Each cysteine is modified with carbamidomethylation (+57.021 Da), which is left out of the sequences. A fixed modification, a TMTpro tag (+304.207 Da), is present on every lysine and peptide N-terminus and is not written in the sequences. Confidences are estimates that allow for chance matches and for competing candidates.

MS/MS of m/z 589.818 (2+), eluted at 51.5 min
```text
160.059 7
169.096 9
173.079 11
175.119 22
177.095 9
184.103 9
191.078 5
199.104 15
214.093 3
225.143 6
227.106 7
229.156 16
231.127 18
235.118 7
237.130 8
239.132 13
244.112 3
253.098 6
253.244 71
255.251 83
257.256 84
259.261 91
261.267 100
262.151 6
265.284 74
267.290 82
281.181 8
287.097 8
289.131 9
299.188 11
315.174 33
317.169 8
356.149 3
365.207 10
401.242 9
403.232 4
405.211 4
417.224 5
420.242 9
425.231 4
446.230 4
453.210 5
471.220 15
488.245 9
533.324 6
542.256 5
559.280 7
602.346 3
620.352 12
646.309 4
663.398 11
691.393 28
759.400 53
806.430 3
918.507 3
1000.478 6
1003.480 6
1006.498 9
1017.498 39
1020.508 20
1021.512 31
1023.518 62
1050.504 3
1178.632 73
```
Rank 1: DISAPESR
Match probability: 90%
Chemical formula: C43[13C]7H84N12[15N]2O18
Explained intensity: 20%
Cleavages seen: 6 of 7
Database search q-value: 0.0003
Order not shown by the fragments: P5-E6
Peak annotations:
```text
160.059 7 unassigned
169.096 9 unassigned
173.079 11 unassigned
175.119 22 y1
177.095 9 unassigned
184.103 9 unassigned
191.078 5 unassigned
199.104 15 unassigned
214.093 3 unassigned
225.143 6 unassigned
227.106 7 unassigned
229.156 16 unassigned
231.127 18 unassigned
235.118 7 unassigned
237.130 8 unassigned
239.132 13 unassigned
244.112 3 unassigned
253.098 6 unassigned
253.244 71 unassigned
255.251 83 unassigned
257.256 84 unassigned
259.261 91 unassigned
261.267 100 unassigned
262.151 6 y2
265.284 74 unassigned
267.290 82 unassigned
281.181 8 unassigned
287.097 8 unassigned
289.131 9 unassigned
299.188 11 unassigned
315.174 33 unassigned
317.169 8 unassigned
356.149 3 unassigned
365.207 10 unassigned
401.242 9 unassigned
403.232 4 unassigned
405.211 4 unassigned
417.224 5 unassigned
420.242 9 b1
425.231 4 unassigned
446.230 4 unassigned
453.210 5 unassigned
471.220 15 y4-NH3
488.245 9 y4
533.324 6 b2
542.256 5 y5-NH3
559.280 7 y5
602.346 3 b3-H2O
620.352 12 b3
646.309 4 y6
663.398 11 a4
691.393 28 b4
759.400 53 y7
806.430 3 unassigned
918.507 3 unassigned
1000.478 6 unassigned
1003.480 6 unassigned
1006.498 9 unassigned
1017.498 39 unassigned
1020.508 20 unassigned
1021.512 31 unassigned
1023.518 62 unassigned
1050.504 3 unassigned
1178.632 73 parent
```

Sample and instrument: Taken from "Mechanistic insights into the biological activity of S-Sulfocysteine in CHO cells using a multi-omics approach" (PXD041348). The origin of the sample is Cricetulus griseus. Proteolysis was carried out with trypsin. Spectrometer: timsTOF Pro.